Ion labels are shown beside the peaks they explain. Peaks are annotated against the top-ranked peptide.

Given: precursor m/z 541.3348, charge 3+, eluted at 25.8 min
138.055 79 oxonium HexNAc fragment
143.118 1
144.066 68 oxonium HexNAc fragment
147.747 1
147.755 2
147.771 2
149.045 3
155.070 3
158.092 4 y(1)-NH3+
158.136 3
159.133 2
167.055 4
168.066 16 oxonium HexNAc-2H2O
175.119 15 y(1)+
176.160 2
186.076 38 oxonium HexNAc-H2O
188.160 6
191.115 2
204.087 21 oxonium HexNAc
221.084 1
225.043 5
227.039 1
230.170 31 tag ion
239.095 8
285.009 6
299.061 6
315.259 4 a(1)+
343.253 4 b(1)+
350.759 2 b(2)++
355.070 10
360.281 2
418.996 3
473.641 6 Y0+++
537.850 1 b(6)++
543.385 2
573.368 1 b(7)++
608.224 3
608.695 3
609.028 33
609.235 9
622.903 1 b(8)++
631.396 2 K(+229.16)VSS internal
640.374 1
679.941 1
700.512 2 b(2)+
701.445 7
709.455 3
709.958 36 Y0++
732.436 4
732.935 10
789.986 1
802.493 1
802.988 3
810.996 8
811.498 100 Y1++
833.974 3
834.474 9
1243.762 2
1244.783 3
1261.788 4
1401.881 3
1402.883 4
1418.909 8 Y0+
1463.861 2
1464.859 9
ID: (+229.16)-LK(+229.16)VSSTAVR, carrying O-linked sugar of composition HexNAc1 (+203.079 Da) at an undetermined site [90%]
Precursor neutral mass: 1620.983 Da

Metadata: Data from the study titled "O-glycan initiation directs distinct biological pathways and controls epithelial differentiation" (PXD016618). The sample derives from Homo sapiens. The study asks which biological pathways depend on each of the three main O-glycan initiating enzymes (GalNAc-T1, T2, T3) in keratinocytes. Isogenic HaCaT knockout lines were compared with wild type using transcriptomics, phosphoproteomics and differential O-glycoproteomics. These runs are high pH fractions of one TMT10plex-labelled mix of wild type and knockout clones, enriched for O-glycopeptides by Jacalin lectin. Recorded for this sample: run type: fraction series; strain: HaCaT; material: keratinocyte cell line; extract: Jacalin lectin enriched desialylated O-glycopeptides; method: TMT10plex, Orbitrap Fusion, HCD/ETD; mixed conditions: wild type, GALNT1 knockout, GALNT2 knockout, GALNT3 knockout (three clones each); fraction: high pH fraction 8. Enzyme used for proteolysis: trypsin.